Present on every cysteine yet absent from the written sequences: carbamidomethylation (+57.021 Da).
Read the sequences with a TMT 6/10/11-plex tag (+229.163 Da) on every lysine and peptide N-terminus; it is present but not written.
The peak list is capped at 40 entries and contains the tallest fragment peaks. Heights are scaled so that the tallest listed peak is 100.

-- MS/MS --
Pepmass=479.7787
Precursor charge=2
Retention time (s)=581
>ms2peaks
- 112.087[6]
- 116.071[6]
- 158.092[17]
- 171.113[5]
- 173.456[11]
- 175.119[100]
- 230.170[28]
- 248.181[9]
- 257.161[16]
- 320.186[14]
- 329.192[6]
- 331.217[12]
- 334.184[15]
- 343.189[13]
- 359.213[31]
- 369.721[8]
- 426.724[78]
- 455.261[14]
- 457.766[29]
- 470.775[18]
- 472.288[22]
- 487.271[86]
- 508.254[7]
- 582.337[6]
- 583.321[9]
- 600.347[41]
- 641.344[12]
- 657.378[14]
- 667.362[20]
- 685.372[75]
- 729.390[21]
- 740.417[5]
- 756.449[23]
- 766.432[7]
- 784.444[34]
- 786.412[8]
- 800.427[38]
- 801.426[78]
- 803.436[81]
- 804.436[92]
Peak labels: 112.087 imm. R-17, 158.092 y1-17, 175.119 y1, 230.170 tag ion, 257.161 y2-17, 331.217 a1, 359.213 b1, 455.261 y4-17, 470.775 prec-18^2, 472.288 y4, 487.271 b3, 582.337 y6-18, 583.321 y6-17, 600.347 y6, 657.378 a5, 667.362 b5-18, 685.372 b5, 756.449 a6, 766.432 b6-18, 784.444 b6
Likeliest peptide: EGAPTVR
Probability correct: 0.90
Modifications: only the fixed ones
Elemental formula: C38[13C]4H72N11[15N]O13
Error: -1.9 ppm
Explained intensity: 52%
Organism: Homo sapiens
Precursor neutral mass: 957.543 Da
Stretches of unproven order: G2-A3, P4-T5

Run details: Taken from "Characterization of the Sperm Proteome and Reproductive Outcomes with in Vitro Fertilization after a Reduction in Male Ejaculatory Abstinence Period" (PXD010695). Taxonomy: Homo sapiens. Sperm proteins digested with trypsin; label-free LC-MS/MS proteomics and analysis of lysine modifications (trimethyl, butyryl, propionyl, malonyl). Sample details: material: sperm from semen; clinical group: normal. Digested with trypsin. Fragmentation by HCD; spectra measured on Orbitrap Fusion.